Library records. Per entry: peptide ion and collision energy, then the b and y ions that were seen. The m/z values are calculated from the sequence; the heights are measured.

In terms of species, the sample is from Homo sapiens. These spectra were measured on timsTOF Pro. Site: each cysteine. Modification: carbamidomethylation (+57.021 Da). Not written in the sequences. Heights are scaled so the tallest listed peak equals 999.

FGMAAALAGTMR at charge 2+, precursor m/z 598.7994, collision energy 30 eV
336.1376	439	b3
407.1747	431	b4
407.2071	589	y3
464.2286	668	y4
535.2657	352	y5
549.2490	151	b6
648.3497	798	y6
719.3869	999	y7
733.3702	86	b8
790.4240	719	y8
861.4611	654	y9
992.5016	151	y10
1022.4798	144	b11
1049.5231	237	y11

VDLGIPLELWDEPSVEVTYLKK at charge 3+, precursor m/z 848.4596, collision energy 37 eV
385.2082	643	b4
388.2918	652	y3
498.2922	625	b5
551.3552	78	y4
582.3372	539	y10++
652.4028	356	y5
704.3719	339	y12++
797.4116	478	y13++
880.5139	287	y7
979.5823	78	y8
1023.5433	999	y17++
1080.0853	252	y18++
1108.5961	487	y19++
1163.6670	287	y10
1165.1382	165	y20++
1222.6516	556	y21++
1292.7096	391	y11
1407.7366	434	y12
1477.7573	339	b13
1593.8159	96	y13

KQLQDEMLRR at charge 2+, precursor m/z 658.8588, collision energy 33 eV
331.2201	568	y2
444.3041	636	y3
498.3035	636	b4
613.3304	659	b5
704.3872	704	y5
819.4141	999	y6
1060.5568	522	y8
1142.5986	749	b9
1188.6154	568	y9

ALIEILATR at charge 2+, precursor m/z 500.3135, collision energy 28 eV
298.2125	387	b3
347.2037	337	y3
427.2551	219	b4
460.2878	561	y4
540.3392	168	b5
573.3719	999	y5
702.4145	847	y6
815.4985	488	y7

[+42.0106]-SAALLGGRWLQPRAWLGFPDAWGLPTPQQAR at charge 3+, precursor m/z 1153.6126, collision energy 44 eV
1012.0549	396	b18++
1067.5996	396	b10
1153.6113	585	y10
1153.6133	999	b21++
1195.6582	234	b11
1331.7057	171	b24++
1380.2321	387	b25++

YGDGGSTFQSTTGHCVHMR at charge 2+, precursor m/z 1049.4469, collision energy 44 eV
306.1594	479	y2
443.2184	753	y3
542.2867	616	y4
702.3174	999	y5
785.3101	260	b8
839.3763	547	y6
896.3978	123	y7
997.4455	534	y8
1000.4007	260	b10
1098.4932	588	y9
1185.5251	835	y10
1202.4960	465	b12
1313.5837	630	y11

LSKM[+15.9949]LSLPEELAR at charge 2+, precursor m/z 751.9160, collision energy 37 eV
246.1561	999	y2
359.2401	945	y3
488.2827	446	y4
1015.5493	731	b9
1144.5918	178	b10
1257.6759	660	b11
1328.7130	839	b12

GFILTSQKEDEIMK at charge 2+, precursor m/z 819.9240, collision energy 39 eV
205.0972	78	b2
278.1533	468	y2
318.1812	999	b3
391.2374	203	y3
431.2653	359	b4
520.2800	617	y4
532.3130	460	b5
619.3450	172	b6
635.3069	78	y5
764.3495	156	y6
875.4985	156	b8
892.4445	539	y7
1004.5411	414	b9
1020.5031	258	y8
1107.5350	500	y9
1119.5681	297	b10
1208.5828	390	y10
1248.6107	453	b11
1321.6667	203	y11
1361.6947	187	b12
1492.7352	86	b13

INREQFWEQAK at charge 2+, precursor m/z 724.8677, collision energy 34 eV
641.3365	886	b5
661.3304	919	y5
788.4050	999	b6
808.3988	644	y6
936.4574	403	y7
974.4843	660	b7
1103.5269	387	b8
1231.5854	580	b9
1302.6226	709	b10

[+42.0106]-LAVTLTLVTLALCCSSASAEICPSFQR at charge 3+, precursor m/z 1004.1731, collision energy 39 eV
427.2551	986	b4
540.3392	714	b5
1107.5251	506	y9
1236.0900	999	y22++
1292.6321	337	y23++
1343.1559	441	y24++
1392.6901	117	y25++

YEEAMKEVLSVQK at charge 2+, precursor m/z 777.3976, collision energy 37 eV
422.1558	999	b3
461.2718	967	y4
493.1929	387	b4
673.4243	516	y6
930.5618	354	y8
980.4393	322	b8
1061.6023	790	y9
1093.5234	403	b9
1132.6394	774	y10
1261.6820	161	y11
1279.6239	145	b11
1407.6825	354	b12